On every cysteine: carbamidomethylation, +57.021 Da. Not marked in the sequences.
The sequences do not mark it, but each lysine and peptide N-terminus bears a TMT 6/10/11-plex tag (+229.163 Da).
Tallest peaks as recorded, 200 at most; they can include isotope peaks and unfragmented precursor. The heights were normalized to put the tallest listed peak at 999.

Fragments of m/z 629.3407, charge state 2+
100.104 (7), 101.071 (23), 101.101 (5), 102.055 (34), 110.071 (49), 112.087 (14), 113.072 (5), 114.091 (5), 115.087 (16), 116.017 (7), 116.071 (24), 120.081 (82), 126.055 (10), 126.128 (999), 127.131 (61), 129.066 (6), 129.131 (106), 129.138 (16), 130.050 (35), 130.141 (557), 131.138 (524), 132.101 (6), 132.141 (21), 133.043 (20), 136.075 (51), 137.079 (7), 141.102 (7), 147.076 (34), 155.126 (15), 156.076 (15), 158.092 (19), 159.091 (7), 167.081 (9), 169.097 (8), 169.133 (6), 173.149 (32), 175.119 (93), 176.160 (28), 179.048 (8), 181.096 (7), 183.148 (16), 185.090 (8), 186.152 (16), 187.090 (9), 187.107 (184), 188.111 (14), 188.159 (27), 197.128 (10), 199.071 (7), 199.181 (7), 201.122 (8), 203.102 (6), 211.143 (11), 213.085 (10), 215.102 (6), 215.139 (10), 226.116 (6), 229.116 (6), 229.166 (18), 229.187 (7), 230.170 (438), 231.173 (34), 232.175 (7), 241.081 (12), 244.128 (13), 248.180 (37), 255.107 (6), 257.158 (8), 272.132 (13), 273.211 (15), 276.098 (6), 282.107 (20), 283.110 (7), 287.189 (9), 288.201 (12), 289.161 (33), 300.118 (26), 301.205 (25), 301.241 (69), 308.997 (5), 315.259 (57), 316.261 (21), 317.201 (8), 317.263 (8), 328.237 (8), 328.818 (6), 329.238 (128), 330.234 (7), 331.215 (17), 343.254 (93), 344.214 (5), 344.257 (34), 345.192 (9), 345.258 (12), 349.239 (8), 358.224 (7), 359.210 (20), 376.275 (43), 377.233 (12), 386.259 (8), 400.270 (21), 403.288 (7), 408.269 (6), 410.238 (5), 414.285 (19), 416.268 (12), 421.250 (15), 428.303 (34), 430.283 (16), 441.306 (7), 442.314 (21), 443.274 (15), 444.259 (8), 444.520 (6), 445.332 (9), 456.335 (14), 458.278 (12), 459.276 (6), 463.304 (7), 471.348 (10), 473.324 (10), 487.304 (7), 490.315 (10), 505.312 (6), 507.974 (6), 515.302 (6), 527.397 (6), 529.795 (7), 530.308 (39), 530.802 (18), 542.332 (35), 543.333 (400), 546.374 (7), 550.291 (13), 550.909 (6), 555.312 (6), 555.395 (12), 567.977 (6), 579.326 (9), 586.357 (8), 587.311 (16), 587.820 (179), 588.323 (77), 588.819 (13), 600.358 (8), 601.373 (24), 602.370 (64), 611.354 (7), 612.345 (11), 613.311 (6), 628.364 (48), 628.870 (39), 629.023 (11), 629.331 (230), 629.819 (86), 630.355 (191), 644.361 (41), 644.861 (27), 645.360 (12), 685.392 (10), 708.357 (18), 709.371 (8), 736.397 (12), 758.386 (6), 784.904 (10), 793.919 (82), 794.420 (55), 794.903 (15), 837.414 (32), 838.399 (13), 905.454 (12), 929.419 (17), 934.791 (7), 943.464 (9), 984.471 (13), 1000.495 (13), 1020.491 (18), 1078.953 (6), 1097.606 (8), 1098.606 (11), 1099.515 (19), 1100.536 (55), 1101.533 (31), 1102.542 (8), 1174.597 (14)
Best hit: VSYEEFVR, probability 80%
Observed mass: 1256.667 Da
Labelled peaks: [(126.128, "reporter"), (130.141, "reporter"), (131.138, "reporter"), (629.331, "precursor++"), (329.238, "b1"), (129.131, "reporter"), (175.119, "y1"), (120.081, "immonium F"), (301.241, "a1"), (127.131, "reporter"), (136.075, "immonium Y"), (102.055, "immonium E"), (837.414, "b5"), (132.141, "reporter 13C"), (158.092, "y1-NH3"), (708.357, "b4"), (929.419, "y7"), (129.138, "reporter"), (421.250, "y3"), (112.087, "immonium R-NH3"), (984.471, "b6"), (550.291, "y4"), (416.268, "b2"), (579.326, "b3"), (257.158, "y2-NH3"), (137.079, "immonium Y 13C")]

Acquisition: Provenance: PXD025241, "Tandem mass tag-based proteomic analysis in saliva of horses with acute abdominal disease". Species of origin: Equus caballus. Sample details: material: saliva; mixed conditions: acute abdominal disease and healthy horses with pooled internal standard. Digested with trypsin. Acquisition instrument: Q Exactive Plus.